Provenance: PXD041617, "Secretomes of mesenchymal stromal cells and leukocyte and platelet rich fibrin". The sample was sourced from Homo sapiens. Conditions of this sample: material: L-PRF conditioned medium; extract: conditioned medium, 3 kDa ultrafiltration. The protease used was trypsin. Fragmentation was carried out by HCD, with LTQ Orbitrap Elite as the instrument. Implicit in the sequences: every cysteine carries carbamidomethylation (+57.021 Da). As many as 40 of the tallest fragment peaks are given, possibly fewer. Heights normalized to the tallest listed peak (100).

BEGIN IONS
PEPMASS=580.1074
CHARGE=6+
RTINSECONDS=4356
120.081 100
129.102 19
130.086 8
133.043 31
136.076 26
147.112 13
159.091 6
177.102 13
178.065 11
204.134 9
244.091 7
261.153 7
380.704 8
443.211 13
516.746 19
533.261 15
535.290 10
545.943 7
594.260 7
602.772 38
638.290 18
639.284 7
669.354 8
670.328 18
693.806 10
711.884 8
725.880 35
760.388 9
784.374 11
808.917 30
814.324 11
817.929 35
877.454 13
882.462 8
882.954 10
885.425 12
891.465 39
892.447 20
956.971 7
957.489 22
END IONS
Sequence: GFGYKGSTFHRVIPSFMCQAGDFTNHNGTGGK
Chance of being right: 90%
Could also be: n/a
Elemental formula: C153H223N45O45S2
Backbone bonds with an ion: 14 of 31
Residues whose order the peaks leave open: G1-I13, P14-S15, C18-Q19, G21-D22, N27-T29
Ions assigned:
147.112 y1
204.134 y2
261.153 y3
533.261 y6
670.328 y7
784.374 y8
885.425 y9
443.211 y9++
516.746 y10++
602.772 y12++
638.290 y13++
725.880 b13++
817.929 b15++
891.465 b16++
956.971 b17++
129.102 y1-H2O
130.086 y1-NH3
594.260 y12-NH3++
693.806 y14-NH3++
808.917 b15-H2O++
882.462 b16-H2O++
882.954 b16-NH3++
177.102 a2
244.091 AGD internal
120.081 imm F
133.043 imm C(cam)
136.076 imm Y